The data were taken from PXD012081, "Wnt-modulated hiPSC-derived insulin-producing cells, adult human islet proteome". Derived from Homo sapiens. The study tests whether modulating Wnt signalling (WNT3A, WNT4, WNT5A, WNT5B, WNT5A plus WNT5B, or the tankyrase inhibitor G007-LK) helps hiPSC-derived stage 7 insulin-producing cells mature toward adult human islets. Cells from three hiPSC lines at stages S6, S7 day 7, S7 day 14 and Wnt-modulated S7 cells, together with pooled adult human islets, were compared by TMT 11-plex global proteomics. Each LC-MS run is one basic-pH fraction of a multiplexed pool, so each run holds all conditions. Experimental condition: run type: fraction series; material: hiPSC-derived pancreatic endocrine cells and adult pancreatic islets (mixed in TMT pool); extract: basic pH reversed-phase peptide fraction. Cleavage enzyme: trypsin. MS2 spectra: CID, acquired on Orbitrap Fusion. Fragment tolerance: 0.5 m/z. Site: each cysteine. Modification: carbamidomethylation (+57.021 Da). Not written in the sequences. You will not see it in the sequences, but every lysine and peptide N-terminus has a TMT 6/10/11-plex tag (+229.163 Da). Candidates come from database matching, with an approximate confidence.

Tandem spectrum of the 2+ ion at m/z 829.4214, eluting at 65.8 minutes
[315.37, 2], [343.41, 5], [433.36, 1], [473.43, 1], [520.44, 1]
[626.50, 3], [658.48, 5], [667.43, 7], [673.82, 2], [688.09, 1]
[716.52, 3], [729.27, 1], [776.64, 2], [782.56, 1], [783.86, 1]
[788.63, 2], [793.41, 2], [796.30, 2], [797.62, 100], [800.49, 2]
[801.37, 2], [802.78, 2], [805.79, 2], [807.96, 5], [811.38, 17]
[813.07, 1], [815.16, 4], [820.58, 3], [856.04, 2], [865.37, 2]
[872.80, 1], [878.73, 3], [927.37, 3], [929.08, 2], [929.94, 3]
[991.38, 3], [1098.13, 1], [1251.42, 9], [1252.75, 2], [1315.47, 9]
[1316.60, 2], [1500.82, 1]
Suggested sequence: LPCEM(+15.99)DFSGK [0.90]
Elemental formula: C66[13C]8H118N14[15N]2O22S2 | Precursor mass error: +1.5 ppm | Protein match: Glycine dehydrogenase (decarboxylating), mitochondrial (GLDC, P23378) | Organism: Homo sapiens | Neutral mass: 1656.828 Da | Order not fixed by the main ion series: P2-D6, F7-K10
Annotated peaks: 667.43 [y4], 1315.47 [y9], 658.48 [y9^2], 343.41 [b1], 991.38 [b6], 820.58 [prec-H2O^2], 1316.60 [y9 iso1]